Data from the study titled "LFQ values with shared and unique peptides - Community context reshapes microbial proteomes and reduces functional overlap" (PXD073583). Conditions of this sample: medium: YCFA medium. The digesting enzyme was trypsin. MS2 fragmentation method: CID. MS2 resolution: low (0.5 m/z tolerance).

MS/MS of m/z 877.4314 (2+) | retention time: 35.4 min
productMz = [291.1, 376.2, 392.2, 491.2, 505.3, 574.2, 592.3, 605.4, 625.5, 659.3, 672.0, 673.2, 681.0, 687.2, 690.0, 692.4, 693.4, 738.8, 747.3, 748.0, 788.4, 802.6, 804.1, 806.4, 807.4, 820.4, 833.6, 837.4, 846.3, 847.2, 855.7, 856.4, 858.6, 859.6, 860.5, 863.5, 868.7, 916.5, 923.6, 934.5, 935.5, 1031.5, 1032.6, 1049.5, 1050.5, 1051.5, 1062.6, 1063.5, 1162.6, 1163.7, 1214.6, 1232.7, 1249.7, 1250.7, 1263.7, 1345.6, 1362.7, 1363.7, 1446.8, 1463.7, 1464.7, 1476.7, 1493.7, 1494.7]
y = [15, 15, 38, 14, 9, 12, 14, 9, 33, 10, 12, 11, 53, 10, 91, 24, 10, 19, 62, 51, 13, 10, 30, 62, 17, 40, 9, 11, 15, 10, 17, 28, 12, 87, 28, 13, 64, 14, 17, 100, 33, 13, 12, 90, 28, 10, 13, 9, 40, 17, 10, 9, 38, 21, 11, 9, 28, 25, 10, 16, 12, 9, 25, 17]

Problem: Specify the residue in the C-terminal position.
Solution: The residue is lysine (K).

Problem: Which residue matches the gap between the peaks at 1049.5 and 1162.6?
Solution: The separation is 113.1, consistent with leucine or isoleucine (L/I) at residue mass 113.1.

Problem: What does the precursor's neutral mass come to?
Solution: It is 1752.848 Da, since (m/z − 1.00728) × 2 gives that value.

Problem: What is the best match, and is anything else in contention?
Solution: FIDESLDKNSNVTSGK [confident]

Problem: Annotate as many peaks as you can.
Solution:
291.1 → y3
376.2 → b3
392.2 → y4
491.2 → y5
505.3 → b4
574.2 → b5-H2O
592.3 → b5
605.4 → y6
625.5 → y12++
681.0 → y13-H2O++
690.0 → y13++
692.4 → y7
693.4 → y7 isotope
747.3 → y14++
788.4 → y8-H2O
804.1 → y15++
806.4 → y8
807.4 → y8 isotope
820.4 → b7
868.7 → precursor-H2O++
934.5 → y9
935.5 → y9 isotope
1031.5 → y10-H2O
1049.5 → y10
1050.5 → y10 isotope
1062.6 → b9
1063.5 → b9 isotope
1162.6 → y11
1163.7 → y11 isotope
1249.7 → y12
1250.7 → y12 isotope
1263.7 → b11
1345.6 → b12-NH3
1362.7 → b12
1363.7 → b12 isotope
1463.7 → b13
1464.7 → b13 isotope
1476.7 → y14-NH3
1493.7 → y14
1494.7 → y14 isotope